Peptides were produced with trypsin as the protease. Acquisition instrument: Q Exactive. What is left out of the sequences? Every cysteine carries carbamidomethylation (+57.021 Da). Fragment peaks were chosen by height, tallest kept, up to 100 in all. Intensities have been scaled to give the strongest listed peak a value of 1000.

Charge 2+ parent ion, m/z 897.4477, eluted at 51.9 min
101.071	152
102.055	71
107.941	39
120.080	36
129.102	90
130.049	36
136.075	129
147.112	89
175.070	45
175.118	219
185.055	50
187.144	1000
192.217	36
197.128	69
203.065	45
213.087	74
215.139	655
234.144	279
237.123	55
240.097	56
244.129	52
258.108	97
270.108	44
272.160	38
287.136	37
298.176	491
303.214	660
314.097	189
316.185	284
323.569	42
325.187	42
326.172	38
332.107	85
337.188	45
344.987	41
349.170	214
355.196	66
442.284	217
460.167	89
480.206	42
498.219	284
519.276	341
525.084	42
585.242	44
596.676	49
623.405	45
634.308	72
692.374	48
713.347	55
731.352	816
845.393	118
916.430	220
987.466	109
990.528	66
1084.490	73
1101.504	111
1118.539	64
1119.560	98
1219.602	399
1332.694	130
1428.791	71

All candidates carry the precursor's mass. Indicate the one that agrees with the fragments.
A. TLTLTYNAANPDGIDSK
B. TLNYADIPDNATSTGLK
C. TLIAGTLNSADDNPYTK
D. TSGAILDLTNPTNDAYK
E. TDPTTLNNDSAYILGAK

The peptide is TLTLTYNAANPDGIDSK (A). Matched b and y ions by option: 12 for A, 2 for B, 2 for C, 1 for D and 1 for E.

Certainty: confident
Ion assignments:
187.144,a2
731.352,y7
215.139,b2
298.176,b3-H2O
519.276,y5
316.185,b3
498.219,int PDGID
234.144,y2
916.430,y9
349.170,y3
136.075,imm Y
845.393,y8
1101.504,y11
987.466,y10
129.102,y1-H2O
147.112,y1
213.087,int PD
1084.490,y11-NH3
634.308,y6
197.128,b2-H2O
713.347,y7-H2O
185.055,int DS-H2O
203.065,int DS
175.070,int DS-CO
270.108,int PDG